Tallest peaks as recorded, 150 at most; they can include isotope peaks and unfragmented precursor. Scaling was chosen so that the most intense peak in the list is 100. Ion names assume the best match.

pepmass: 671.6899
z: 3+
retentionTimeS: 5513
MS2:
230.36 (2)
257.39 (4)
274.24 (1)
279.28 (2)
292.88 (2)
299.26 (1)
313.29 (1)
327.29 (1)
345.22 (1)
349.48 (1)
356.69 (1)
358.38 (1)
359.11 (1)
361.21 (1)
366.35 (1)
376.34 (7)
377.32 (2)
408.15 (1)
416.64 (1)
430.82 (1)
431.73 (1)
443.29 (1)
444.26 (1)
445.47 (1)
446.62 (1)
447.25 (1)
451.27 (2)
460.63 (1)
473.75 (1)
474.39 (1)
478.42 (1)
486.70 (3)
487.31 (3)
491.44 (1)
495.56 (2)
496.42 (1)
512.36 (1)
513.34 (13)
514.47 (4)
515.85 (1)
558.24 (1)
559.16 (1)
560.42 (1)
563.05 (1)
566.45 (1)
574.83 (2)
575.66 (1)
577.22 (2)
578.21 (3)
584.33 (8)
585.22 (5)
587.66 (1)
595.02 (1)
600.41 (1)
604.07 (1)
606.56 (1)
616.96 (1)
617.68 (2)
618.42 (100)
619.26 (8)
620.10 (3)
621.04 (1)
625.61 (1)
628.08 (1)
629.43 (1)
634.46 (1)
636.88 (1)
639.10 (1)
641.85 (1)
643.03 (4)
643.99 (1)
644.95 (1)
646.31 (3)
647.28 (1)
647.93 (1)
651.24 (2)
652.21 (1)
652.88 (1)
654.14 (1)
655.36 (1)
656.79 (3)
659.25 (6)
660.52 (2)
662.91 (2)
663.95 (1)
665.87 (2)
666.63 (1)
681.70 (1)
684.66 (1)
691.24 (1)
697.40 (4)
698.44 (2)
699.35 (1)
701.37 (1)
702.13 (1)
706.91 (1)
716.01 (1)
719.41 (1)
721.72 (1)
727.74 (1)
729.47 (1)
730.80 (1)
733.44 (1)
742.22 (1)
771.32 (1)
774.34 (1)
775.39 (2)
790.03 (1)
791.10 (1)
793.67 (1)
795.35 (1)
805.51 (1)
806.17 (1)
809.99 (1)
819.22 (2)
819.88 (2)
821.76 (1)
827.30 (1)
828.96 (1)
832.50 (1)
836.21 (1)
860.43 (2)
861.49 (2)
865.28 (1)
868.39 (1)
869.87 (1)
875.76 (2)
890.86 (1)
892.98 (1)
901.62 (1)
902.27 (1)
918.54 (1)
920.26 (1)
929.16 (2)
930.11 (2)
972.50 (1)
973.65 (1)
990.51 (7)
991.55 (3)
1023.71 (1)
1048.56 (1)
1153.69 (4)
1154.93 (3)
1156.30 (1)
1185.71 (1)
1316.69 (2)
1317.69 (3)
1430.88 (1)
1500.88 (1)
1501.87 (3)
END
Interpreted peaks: 292.88 [y3²⁺], 376.34 [y1], 377.32 [y1 13C], 486.70 [b8-H2O²⁺], 513.34 [y2], 514.47 [y2 13C], 577.22 [b9²⁺], 584.33 [y3], 618.42 [a4], 646.31 [b4], 647.28 [b4 13C], 697.40 [y4], 698.44 [y4 13C], 819.88 [b13²⁺], 990.51 [b8], 991.55 [b8 13C], 1153.69 [b9]
Rank 1: (+229.16)-MIGDEGSAYYIAHK(+229.16), probability 0.99
Formula: C85[13C]8H143N19[15N]2O26S
Mass error: +1.8 ppm
Matched intensity: 51%
Bond coverage: 7 of 13
Protein match: N-acetyl-D-glucosamine kinase (PAPYR_3371, A0ABQ8UPH5)
Observed mass: 2012.048 Da
Order not shown by the fragments: M1-D4, E5-A8

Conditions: The sample comes from Paratrimastix pyriformis. Protease for the digest: trypsin. Acquired on Orbitrap Fusion with CID. Fragment tolerance: 0.5 m/z.